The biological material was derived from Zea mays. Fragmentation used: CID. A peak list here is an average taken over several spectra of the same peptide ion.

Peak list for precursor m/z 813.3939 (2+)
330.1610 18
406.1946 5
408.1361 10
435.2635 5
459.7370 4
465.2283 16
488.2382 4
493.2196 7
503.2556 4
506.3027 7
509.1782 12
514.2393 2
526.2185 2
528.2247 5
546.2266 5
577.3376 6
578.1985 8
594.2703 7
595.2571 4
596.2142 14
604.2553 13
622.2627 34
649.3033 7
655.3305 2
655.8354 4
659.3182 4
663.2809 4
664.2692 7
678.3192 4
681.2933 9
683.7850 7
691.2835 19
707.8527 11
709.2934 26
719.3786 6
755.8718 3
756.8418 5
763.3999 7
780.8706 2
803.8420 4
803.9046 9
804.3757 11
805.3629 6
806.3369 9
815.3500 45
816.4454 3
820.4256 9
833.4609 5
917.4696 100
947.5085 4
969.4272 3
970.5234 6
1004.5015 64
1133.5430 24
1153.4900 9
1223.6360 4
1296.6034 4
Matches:
1. LTDYESPGGEAAFLR | 99%
Explained intensity: 65%
Order not shown by the fragments: T2-D3, G9-E10, F13-R15
Identified fragments:
y9	917.4696
y10	1004.5015
b5	622.2627
b6	709.2934
y11	1133.5430
b6-H2O	691.2835
b3	330.1610
a4	465.2283
b5-H2O	604.2553
internal TDYE	509.1782
p-H2O(2+)	804.3757
internal DYE	408.1361
a6	681.2933
y8	820.4256
a5	594.2703
y7	763.3999
y4	506.3027
b4	493.2196
y5	577.3376
y14(2+)	756.8418
y3	435.2635
y12	1296.6034